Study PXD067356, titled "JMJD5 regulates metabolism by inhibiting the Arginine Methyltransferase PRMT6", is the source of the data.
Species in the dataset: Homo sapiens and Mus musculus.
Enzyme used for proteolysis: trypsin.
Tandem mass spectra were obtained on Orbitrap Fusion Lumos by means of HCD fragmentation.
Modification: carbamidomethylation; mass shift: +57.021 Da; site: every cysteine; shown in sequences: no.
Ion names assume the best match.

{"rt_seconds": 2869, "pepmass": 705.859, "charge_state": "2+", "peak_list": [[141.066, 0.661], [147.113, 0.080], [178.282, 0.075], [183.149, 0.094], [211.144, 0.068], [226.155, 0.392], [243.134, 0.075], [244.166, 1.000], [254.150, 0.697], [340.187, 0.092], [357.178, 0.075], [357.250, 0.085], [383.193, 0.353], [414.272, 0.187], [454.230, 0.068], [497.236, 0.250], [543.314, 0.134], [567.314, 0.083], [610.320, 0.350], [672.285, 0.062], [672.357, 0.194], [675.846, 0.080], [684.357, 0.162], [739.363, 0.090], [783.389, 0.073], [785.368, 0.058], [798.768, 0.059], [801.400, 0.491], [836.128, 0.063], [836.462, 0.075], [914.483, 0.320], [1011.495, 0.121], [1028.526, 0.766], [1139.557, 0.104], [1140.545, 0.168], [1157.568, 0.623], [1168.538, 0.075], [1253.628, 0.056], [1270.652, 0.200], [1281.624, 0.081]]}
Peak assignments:
| m/z | ion |
|---|---|
| 141.066 | b1 |
| 147.113 | y1 |
| 183.149 | internal LP-CO |
| 211.144 | internal LP |
| 226.155 | a2 |
| 243.134 | internal LE |
| 244.166 | y2 |
| 254.150 | b2 |
| 357.178 | internal LEN |
| 357.250 | y3 |
| 383.193 | b3 |
| 414.272 | y4 |
| 497.236 | b4 |
| 543.314 | y5 |
| 610.320 | b5 |
| 672.357 | y6 |
| 739.363 | b6 |
| 783.389 | y7-H2O |
| 801.400 | y7 |
| 914.483 | y8 |
| 1011.495 | y9-NH3 |
| 1028.526 | y9 |
| 1139.557 | y10-H2O |
| 1140.545 | y10-NH3 |
| 1157.568 | y10 |
| 1253.628 | y11-NH3 |
| 1270.652 | y11 |
Peptide candidates:
#1 [+43.0058]-PLENLEEEGLPK, 0.80
Neutral mass: 1409.703 Da